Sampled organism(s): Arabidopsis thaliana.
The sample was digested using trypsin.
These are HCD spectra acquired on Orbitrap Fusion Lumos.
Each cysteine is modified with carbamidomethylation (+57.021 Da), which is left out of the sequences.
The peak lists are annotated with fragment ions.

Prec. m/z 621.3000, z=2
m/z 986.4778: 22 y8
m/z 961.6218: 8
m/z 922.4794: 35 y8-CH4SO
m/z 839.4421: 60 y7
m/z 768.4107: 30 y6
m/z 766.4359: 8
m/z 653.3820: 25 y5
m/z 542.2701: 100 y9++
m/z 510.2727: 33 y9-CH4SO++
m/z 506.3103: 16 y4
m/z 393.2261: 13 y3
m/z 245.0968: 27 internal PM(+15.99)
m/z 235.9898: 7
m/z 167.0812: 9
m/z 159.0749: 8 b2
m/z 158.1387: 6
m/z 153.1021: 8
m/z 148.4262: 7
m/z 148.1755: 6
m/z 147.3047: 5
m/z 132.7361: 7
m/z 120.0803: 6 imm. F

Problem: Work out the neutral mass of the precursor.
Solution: (m/z − 1.00728) × 2 = 1240.585 Da.

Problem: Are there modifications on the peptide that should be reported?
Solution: The answer is yes: oxidation on M4.

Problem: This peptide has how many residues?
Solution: The peptide is 11 residues long.

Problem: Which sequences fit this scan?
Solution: ASPM(+15.99)ADFIAFR [secure]